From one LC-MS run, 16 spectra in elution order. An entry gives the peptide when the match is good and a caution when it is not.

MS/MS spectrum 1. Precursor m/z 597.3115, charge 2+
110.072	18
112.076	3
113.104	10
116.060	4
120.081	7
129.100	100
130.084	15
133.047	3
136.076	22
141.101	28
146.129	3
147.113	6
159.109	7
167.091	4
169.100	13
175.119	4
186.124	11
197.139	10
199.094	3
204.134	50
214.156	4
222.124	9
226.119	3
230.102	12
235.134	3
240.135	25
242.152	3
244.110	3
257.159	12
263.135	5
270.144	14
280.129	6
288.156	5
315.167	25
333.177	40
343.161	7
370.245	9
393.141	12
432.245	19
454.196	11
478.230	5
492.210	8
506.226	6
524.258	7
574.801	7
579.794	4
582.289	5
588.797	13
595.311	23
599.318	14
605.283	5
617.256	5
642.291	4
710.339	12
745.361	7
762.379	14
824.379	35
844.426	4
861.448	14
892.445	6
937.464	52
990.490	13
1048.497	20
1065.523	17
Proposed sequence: KQINDYVEK[Carbamidomethyl] [0.65] or KQINDYVE[Carbamidomethyl]K [0.05]
The fragments leave the site open.
Identified fragments (top candidate): Imm-Y (136.08); y1-H2O (186.12); y1 (204.13); int(QI-CO) (214.16); b2-NH3 (240.14); int(QI) (242.15); b2 (257.16); y2-H2O (315.17); y2 (333.18); int(IND) (343.16); b3 (370.25); int(NDY) (393.14); y3 (432.25); int(NDYV) (492.21); int(INDY) (506.23); y8-H2O++ (524.26); b5-NH3 (582.29); prec-NH3++ (588.80); y4 (595.31); b5 (599.32); y5 (710.34); b6 (762.38); y6 (824.38); b7-NH3 (844.43); b7 (861.45); y7 (937.46); b8 (990.49); y8-NH3 (1048.50); y8 (1065.52)

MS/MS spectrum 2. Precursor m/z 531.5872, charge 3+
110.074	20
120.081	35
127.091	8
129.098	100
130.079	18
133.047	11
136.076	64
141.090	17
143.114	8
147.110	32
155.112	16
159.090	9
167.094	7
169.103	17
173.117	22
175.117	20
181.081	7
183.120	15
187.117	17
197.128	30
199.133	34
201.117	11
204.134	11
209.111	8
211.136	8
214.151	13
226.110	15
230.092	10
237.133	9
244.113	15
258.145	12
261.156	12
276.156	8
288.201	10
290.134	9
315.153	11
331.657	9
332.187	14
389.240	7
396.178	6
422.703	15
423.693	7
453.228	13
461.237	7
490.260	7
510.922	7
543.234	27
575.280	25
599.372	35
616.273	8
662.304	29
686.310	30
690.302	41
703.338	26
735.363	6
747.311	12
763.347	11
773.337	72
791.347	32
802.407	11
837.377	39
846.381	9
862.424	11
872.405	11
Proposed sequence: [Carbamidomethyl]-AHYGGFTVQNEANK [0.50] or AH[Carbamidomethyl]YGGFTVQNEANK [0.20]
The fragments leave the site open.
Identified fragments (top candidate): Imm-H (110.07); Imm-F (120.08); Imm-Y (136.08); y2 (261.16); b7++ (396.18); y4 (461.24); b5 (543.23); y5 (575.28); a6 (662.30); y6-NH3 (686.31); b6 (690.30); y6 (703.34); b7-H2O (773.34); b7 (791.35); y7 (802.41); b8-H2O (872.41)

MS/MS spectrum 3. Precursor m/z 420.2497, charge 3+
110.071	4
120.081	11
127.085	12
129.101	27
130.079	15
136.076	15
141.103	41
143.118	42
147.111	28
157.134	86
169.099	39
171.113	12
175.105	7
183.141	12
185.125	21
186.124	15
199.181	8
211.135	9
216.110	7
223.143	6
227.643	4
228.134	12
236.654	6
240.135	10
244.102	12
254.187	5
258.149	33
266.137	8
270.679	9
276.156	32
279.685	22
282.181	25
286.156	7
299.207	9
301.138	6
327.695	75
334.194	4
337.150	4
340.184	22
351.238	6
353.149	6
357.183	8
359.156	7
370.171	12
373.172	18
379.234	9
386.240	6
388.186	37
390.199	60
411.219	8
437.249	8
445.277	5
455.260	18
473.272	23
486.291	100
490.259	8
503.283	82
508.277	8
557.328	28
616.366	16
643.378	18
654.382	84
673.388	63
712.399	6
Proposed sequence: [Carbamidomethyl]-LKSSIGLINEK [0.55] or LK[Carbamidomethyl]SSIGLINEK [0.30]
The fragments leave the site open.
Identified fragments (top candidate): y1-H2O (129.10); b2-H2O++ (141.10); a1 (143.12); y1 (147.11); b1 (171.11); b4-H2O++ (228.13); y2 (276.16); b2-NH3 (282.18); b2 (299.21); y3-NH3 (373.17); b3 (386.24); y3 (390.20); a4 (445.28); b4-H2O (455.26); b4 (473.27); y4 (503.28); y5 (616.37); b6 (643.38); y6 (673.39)

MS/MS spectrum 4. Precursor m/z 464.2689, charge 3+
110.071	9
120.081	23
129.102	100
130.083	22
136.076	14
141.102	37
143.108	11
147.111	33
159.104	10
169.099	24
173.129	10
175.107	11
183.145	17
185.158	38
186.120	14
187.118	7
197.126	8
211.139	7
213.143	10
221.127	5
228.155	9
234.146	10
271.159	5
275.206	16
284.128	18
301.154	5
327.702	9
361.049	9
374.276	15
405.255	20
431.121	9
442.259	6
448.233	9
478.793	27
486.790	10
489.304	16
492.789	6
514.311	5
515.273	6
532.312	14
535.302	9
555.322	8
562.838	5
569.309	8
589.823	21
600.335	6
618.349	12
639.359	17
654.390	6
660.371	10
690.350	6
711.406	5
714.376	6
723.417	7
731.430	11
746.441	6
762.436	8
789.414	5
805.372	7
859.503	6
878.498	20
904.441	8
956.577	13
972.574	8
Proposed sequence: LVDK[Carbamidomethyl]FLEDVKK [0.75]
Identified fragments: Imm-F (120.08); y1-H2O (129.10); y1 (147.11); y2 (275.21); y3 (374.28); y4 (489.30); y8++ (532.31); y9++ (589.82); y5-H2O (600.34); y5 (618.35); y10++ (639.36); b5 (660.37); y6 (731.43); y7 (878.50)

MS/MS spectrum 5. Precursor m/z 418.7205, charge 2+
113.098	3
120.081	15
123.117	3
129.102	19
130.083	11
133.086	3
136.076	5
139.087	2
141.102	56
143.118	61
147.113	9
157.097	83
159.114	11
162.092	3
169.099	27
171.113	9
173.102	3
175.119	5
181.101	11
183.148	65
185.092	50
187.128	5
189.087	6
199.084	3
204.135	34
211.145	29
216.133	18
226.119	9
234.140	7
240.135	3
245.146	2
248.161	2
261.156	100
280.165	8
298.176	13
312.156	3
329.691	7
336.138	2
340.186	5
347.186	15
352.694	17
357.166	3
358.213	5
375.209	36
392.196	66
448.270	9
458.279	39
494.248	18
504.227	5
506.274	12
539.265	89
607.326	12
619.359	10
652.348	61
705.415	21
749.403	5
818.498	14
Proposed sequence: SPLFM[Carbamidomethyl]GK [0.55] or SPLFMGK[Carbamidomethyl] [0.15]
The fragments leave the site open.
Identified fragments (top candidate): Imm-F (120.08); y1-H2O (129.10); y1 (147.11); a2 (157.10); int(PL-CO) (183.15); b2 (185.09); y2 (204.14); int(PL) (211.15); b3-H2O (280.17); b3 (298.18); int(FM[Carbamidomethyl]) (336.14); int(PLF) (358.21); y3 (392.20); y4 (539.27); y5 (652.35); y6 (749.40)

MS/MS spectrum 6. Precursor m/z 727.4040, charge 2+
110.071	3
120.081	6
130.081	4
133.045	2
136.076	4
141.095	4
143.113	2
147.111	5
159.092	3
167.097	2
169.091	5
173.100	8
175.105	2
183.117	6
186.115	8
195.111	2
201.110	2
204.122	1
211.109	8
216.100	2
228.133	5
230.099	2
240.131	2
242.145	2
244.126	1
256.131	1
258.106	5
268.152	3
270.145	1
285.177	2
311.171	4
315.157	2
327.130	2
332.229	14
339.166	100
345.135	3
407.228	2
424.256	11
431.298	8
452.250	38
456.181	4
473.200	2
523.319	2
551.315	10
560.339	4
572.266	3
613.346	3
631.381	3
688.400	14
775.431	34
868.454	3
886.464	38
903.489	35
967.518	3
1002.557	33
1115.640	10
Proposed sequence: LHSELKDAVEK[Carbamidomethyl]K [0.35]
Identified fragments: Imm-H (110.07); y1 (147.11); y2 (332.23); y4 (560.34); y5 (631.38)

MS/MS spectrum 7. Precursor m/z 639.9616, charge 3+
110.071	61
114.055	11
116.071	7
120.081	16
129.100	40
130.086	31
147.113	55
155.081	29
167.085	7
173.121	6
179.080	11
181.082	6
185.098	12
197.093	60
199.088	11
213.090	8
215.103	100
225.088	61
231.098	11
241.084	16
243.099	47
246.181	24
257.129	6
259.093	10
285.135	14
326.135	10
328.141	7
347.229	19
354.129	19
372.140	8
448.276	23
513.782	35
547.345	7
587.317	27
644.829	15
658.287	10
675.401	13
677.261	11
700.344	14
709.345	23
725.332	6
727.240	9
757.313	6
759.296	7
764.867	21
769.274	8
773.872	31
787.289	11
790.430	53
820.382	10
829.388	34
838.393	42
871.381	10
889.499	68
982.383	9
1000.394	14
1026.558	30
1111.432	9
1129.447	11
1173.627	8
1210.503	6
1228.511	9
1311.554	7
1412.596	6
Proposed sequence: [Delta:H(2)C(2)]-DTEEEDFHVDQVTTVK [0.85]
Modifications: an acetaldehyde adduct on the N-terminus
Theoretical neutral mass: 1916.8640 Da
Residues whose order the peaks leave open: D1-T2
Identified fragments: Imm-H (110.07); a1 (114.06); Imm-F (120.08); y1-NH3 (130.09); y1 (147.11); a2 (215.10); b2-H2O (225.09); int(TE) (231.10); int(EE-H2O) (241.08); b2 (243.10); y2 (246.18); int(EE) (259.09); int(FH) (285.14); y3 (347.23); b3-H2O (354.13); b3 (372.14); y4 (448.28); y9++ (513.78); y5 (547.35); y10++ (587.32); y11++ (644.83); y6 (675.40); b11-H2O++ (677.26); y12-H2O++ (700.34); y12++ (709.35); b6-H2O (727.24); y13-H2O++ (764.87); y13++ (773.87); y7 (790.43); y14-H2O++ (829.39); y14++ (838.39); y8 (889.50); y9 (1026.56); y10 (1173.63)

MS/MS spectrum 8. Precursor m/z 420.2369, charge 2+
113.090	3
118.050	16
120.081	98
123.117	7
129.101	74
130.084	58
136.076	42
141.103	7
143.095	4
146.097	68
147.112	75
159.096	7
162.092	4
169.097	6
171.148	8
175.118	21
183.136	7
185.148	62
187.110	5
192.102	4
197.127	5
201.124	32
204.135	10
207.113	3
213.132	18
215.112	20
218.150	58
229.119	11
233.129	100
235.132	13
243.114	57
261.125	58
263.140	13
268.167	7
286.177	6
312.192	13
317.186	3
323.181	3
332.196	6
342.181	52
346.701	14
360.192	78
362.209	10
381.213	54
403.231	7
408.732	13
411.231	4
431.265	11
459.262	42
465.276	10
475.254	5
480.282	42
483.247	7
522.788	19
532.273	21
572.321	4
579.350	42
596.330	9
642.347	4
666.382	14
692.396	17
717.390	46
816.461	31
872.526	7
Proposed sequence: [Delta:H(2)C(2)]-FSVVYAK [0.85]
Modifications: an acetaldehyde adduct on the N-terminus
Theoretical neutral mass: 838.4589 Da
Residues whose order the peaks leave open: none
Identified fragments: Imm-F (120.08); y1-H2O (129.10); y1-NH3 (130.08); Imm-Y (136.08); a1 (146.10); y1 (147.11); y2-NH3 (201.12); y2 (218.15); a2 (233.13); b2-H2O (243.11); b2 (261.13); int(VY) (263.14); int(SVV-H2O) (268.17); int(SVV) (286.18); a3 (332.20); b3-H2O (342.18); b3 (360.19); int(VVY) (362.21); y3 (381.21); prec-H2O++ (411.23); a4 (431.27); b4 (459.26); y4 (480.28); y5 (579.35); y6 (666.38)

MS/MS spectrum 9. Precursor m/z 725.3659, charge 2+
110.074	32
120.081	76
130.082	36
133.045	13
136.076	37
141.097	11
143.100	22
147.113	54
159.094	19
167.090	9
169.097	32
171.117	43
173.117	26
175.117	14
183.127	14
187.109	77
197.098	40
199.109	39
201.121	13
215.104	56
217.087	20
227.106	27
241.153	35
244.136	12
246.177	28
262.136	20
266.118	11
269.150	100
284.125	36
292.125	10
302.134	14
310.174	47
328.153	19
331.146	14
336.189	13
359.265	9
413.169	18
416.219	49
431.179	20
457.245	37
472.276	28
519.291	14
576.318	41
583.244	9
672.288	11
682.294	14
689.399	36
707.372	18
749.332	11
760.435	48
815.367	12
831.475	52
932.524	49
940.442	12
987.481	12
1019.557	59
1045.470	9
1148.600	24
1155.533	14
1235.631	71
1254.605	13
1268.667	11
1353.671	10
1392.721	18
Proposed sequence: [Delta:H(2)C(2)]-STSESTAALGC[Carbamidomethyl]LVK [0.80]
Identified fragments: y1 (147.11); a2 (187.11); b2 (215.10); y2 (246.18); b3-H2O (284.13); b3 (302.13); int(LGC[Carbamidomethyl]) (331.15); y3 (359.27); b4-H2O (413.17); b4 (431.18); y4 (519.29); y5 (576.32); b7-H2O (672.29); y6 (689.40); y7 (760.44); y8 (831.48); y9 (932.52); y10 (1019.56); y11 (1148.60); y12 (1235.63)

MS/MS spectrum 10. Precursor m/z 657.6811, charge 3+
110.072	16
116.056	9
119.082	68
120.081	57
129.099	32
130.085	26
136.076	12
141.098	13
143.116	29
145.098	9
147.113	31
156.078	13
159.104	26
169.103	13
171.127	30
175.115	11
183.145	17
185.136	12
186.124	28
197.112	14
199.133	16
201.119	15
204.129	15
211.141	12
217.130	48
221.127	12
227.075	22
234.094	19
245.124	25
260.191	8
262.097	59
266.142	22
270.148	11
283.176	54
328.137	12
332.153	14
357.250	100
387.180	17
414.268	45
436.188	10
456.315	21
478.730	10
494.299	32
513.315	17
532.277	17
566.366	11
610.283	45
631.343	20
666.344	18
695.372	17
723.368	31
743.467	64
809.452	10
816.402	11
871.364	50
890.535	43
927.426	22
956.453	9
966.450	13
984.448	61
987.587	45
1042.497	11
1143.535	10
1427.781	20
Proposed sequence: TC[Carbamidomethyl]PK[Carbamidomethyl]PDDLPFSTVVPLK [0.40] or [Carbamidomethyl]-TC[Carbamidomethyl]PKPDDLPFSTVVPLK [0.30]
The fragments leave the site open.
Identified fragments (top candidate): Imm-F (120.08); y1-NH3 (130.09); y1 (147.11); a2 (234.09); y3 (357.25); b7++ (436.19); y4 (456.32); y9++ (494.30); int(PFSTV) (532.28); int(PK[Carbamidomethyl]PDD) (610.28); int(PFSTVV) (631.34); int(PK[Carbamidomethyl]PDDL) (723.37); y7 (743.47); b7 (871.36); y8 (890.54); a8 (956.45); b8 (984.45); y9 (987.59); y13 (1427.78)

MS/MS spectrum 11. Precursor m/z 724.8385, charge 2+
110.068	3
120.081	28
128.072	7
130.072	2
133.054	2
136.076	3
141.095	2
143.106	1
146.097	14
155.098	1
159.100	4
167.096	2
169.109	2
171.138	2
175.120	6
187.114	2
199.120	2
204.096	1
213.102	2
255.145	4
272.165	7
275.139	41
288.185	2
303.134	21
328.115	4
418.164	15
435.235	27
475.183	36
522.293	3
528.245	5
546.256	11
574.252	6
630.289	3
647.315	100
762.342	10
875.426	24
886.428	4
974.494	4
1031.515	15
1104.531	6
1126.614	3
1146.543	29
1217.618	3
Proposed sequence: [Delta:H(2)C(2)]-FEDGVLDPDYPR [0.90]
Modifications: an acetaldehyde adduct on the N-terminus
Theoretical neutral mass: 1447.6620 Da
Residues whose order the peaks leave open: F1-E2, P8-D9, Y10-P11
Identified fragments: Imm-F (120.08); Imm-Y (136.08); a1 (146.10); y1 (175.12); y2-NH3 (255.15); a2 (275.14); b2 (303.13); int(DPD) (328.12); b3 (418.16); y3 (435.24); b4 (475.18); a5 (546.26); b5 (574.25); y5-NH3 (630.29); y5 (647.32); y6 (762.34); y7 (875.43); y8 (974.49); y9 (1031.52); y10 (1146.54)

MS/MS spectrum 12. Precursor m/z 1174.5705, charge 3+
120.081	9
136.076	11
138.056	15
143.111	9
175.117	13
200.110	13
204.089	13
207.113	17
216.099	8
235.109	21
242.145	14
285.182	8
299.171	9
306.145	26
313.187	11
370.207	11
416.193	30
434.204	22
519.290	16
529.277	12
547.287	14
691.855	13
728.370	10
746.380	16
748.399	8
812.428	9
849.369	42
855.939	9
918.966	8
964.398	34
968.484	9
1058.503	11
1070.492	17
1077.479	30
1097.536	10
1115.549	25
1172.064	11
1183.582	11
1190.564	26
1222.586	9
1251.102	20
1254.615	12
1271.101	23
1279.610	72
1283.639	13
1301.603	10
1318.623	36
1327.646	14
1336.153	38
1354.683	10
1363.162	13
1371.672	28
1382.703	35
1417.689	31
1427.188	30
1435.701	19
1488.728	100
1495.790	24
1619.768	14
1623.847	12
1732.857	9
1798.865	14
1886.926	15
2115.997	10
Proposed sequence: unknown

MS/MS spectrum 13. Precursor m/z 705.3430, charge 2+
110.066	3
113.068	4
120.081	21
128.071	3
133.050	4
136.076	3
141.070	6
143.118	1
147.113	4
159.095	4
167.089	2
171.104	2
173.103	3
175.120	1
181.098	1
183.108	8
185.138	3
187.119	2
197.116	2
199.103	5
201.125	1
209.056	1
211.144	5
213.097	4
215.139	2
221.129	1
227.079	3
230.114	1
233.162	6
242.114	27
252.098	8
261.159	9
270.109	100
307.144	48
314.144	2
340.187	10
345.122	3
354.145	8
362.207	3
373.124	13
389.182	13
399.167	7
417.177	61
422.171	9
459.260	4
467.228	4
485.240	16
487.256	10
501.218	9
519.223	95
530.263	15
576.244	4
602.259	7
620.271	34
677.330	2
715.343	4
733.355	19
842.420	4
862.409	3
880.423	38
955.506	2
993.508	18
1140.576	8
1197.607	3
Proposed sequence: [Delta:H(2)C(2)]-ENFLFLTPDC[Carbamidomethyl]K [0.90]
Modifications: an acetaldehyde adduct on the N-terminus and carbamidomethylation on C10
Theoretical neutral mass: 1408.6697 Da
Residues whose order the peaks leave open: E1-N2
Identified fragments: Imm-F (120.08); a1 (128.07); y1 (147.11); int(LT) (215.14); a2 (242.11); b2-H2O (252.10); int(FL) (261.16); b2 (270.11); y2 (307.14); int(FLT) (362.21); a3 (389.18); b3-H2O (399.17); b3 (417.18); y3 (422.17); int(FLTP) (459.26); y4-H2O (501.22); y4 (519.22); b4 (530.26); y5-H2O (602.26); y5 (620.27); b5 (677.33); y6-H2O (715.34); y6 (733.36); y7-H2O (862.41); y7 (880.42); y8 (993.51); y9 (1140.58)

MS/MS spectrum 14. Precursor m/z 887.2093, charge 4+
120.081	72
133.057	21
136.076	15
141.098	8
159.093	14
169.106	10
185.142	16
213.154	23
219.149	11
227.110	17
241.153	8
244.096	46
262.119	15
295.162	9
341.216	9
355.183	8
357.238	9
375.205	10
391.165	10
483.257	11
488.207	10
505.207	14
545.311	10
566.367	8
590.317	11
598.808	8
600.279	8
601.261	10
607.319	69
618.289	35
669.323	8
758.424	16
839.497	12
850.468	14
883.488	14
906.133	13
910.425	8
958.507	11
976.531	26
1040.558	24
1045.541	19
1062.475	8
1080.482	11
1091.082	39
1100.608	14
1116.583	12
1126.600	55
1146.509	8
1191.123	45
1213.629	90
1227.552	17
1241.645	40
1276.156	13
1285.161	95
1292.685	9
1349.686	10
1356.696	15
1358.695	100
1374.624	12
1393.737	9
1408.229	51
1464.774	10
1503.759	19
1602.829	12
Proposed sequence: DQFNLIVFSTEATQWRPSLVPASAENVNK[Carbamidomethyl]AR [0.70]
Identified fragments: Imm-F (120.08); Imm-W (159.09); b2 (244.10); int(FN) (262.12); int(NLI) (341.22); int(FNL) (375.21); b3 (391.17); b4 (505.21); y4 (545.31); y11-NH3++ (598.81); b5-H2O (600.28); b5-NH3 (601.26); y11++ (607.32); b5 (618.29); y6 (758.42); y16++ (883.49); y24+++ (906.13); y8 (958.51); y17++ (976.53); y18++ (1040.56); y9 (1045.54); y19++ (1091.08); y10 (1116.58); y20++ (1126.60); y21++ (1191.12); y11 (1213.63); y22++ (1241.65); y23-H2O++ (1276.16); y23++ (1285.16); y24-H2O++ (1349.69); y24++ (1358.70); y25++ (1408.23); y26++ (1464.77)

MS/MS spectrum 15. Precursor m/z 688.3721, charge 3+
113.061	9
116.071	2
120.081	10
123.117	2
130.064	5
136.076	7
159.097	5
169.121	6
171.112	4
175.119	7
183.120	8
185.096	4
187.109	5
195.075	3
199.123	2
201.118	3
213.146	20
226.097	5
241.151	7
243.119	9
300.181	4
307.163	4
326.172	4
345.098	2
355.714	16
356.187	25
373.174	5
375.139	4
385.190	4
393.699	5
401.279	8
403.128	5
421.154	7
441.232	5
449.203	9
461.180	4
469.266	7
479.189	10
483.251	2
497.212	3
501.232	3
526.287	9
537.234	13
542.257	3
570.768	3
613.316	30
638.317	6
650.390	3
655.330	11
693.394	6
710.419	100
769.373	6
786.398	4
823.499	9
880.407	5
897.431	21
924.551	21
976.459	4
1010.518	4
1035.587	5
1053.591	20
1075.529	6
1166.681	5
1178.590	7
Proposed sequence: [Delta:H(2)C(2)]-TLDLGENQLETLPPDLLR [0.85]
Modifications: an acetaldehyde adduct on the N-terminus
Theoretical neutral mass: 2062.0946 Da
Residues whose order the peaks leave open: T1-L4, P13-L17
Identified fragments: int(LG) (171.11); y1 (175.12); int(PDL) (326.17); y6++ (355.71); int(ETLP) (441.23); b4 (469.27); b5 (526.29); b6 (655.33); y6-NH3 (693.39); y6 (710.42); b7 (769.37); y7 (823.50); b8-NH3 (880.41); b8 (897.43); y8 (924.55); b9 (1010.52); y9-H2O (1035.59); y9 (1053.59); y10 (1166.68)

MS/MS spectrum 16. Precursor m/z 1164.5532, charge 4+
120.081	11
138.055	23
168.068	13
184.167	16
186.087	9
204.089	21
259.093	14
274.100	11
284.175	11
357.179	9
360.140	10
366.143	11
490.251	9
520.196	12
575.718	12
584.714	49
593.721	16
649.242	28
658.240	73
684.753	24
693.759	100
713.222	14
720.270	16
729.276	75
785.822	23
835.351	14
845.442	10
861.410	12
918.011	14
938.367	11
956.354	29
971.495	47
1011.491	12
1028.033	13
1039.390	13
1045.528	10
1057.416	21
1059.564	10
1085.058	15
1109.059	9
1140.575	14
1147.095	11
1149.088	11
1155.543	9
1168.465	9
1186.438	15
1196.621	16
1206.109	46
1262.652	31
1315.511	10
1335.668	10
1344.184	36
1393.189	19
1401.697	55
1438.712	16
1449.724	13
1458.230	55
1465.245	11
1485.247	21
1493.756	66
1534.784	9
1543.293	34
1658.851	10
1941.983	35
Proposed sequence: QPNC[Carbamidomethyl]DDPETEEAALVAIDYINQNLPWGYK[Glutaryl]HTLNQIDEVK [0.35]
Identified fragments: int(EE) (259.09); int(QID) (357.18); int(ETE) (360.14); y4 (490.25); b6-NH3 (713.22); y7 (845.44); b8 (956.35); y15++ (971.50); y16++ (1028.03); b9-H2O (1039.39); y9 (1059.56); y17++ (1085.06); y18-NH3++ (1140.58); y18++ (1149.09); b10 (1186.44); y19++ (1206.11); y20++ (1262.65); y21-NH3++ (1335.67); y21++ (1344.18); y22-NH3++ (1393.19); y22++ (1401.70); y23-NH3++ (1449.72); y23++ (1458.23); y24-NH3++ (1485.25); y24++ (1493.76); y25-NH3++ (1534.78); y25++ (1543.29); y13 (1658.85); y15 (1941.98)

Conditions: The sample was obtained from Homo sapiens. The study tests whether human amniotic fluid glycoproteins bind the macrophage galactose-type C-type lectin (MGL, CLEC10A), a possible immunoregulatory route during pregnancy. Amniotic fluid proteins were isolated by MGL pull-down and by the GalNAc-binding lectins WFL and VVL, and identified by LC-MS/MS. MGL-isolated proteins were also separated by gel into fractions. Proteins were cut into peptides with trypsin. MS used: Orbitrap Exploris 480.